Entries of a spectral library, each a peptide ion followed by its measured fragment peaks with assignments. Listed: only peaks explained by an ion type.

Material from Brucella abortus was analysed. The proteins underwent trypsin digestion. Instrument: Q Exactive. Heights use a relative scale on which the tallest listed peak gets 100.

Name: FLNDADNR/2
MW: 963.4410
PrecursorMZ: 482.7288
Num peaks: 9
120.081 100 imm(F)
175.120 18 y1+
233.165 51 a2+
289.162 37 y2+
475.226 21 y4+
590.254 8 y5+
687.271 16 y6-NH3+
704.297 84 y6+
817.377 14 y7+
Confidence in the match: very strong

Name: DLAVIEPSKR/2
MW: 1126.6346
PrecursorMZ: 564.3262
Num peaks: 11
175.120 22 y1+
201.124 83 a2+
229.119 87 b2+
300.156 74 b3+
399.226 21 b4+
414.756 6 y7++
487.300 65 y4+
616.340 44 y5+
729.427 100 y6+
828.499 47 y7+
899.544 44 y8+
Confidence in the match: very strong

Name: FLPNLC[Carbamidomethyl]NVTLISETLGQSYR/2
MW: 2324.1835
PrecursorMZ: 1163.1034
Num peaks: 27
120.081 8 imm(F)
175.119 7 y1+
184.108 5 PN-CO internal
212.104 45 PN internal
233.165 12 a2+
325.188 31 LPN internal
425.215 12 y3+
472.258 6 b4+
485.219 16 PNLC[Carbamidomethyl] internal
585.344 6 b5+
599.261 13 PNLC[Carbamidomethyl]N internal
610.297 24 y5+
698.330 28 PNLC[Carbamidomethyl]NV internal
723.379 9 y6+
824.428 20 y7+
953.471 15 y8+
1024.507 11 y18-NH3++
1033.026 21 y18++
1040.503 96 y9+
1153.588 57 y10+
1266.671 34 y11+
1367.720 100 y12+
1466.793 21 y13+
1580.834 31 y14+
1740.866 45 y15+
1853.959 11 y16+
2065.038 9 y18+
Confidence in the match: very strong

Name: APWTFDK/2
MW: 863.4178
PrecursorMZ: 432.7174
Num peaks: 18
120.082 6 imm(F)
129.103 26 y1-H2O+
141.103 42 a2+
147.114 33 y1+
159.092 32 imm(W)
169.098 20 b2+
256.145 32 PW-CO internal
262.140 42 y2+
270.125 6 WT-H2O internal
284.141 31 PW internal
288.134 14 WT internal
385.189 7 PWT internal
397.198 84 y6++
409.209 40 y3+
510.257 74 y4+
647.282 12 PWTFD internal
678.322 12 y5-H2O+
696.338 100 y5+
Confidence in the match: very strong

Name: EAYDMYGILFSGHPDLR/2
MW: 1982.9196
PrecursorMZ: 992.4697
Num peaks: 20
136.077 27 imm(Y)
173.093 7 a2+
175.120 10 y1+
201.088 11 b2+
279.100 8 YD internal
288.203 100 y2+
410.137 8 YDM internal
461.168 24 b4-H2O+
479.177 11 b4+
500.285 43 y4+
610.224 8 b5+
694.361 26 y6+
781.399 40 y7+
928.466 70 y8+
1041.553 82 y9+
1154.621 21 y10+
1211.662 79 y11+
1374.722 53 y12+
1505.768 19 y13+
1620.803 7 y14+
Confidence in the match: very strong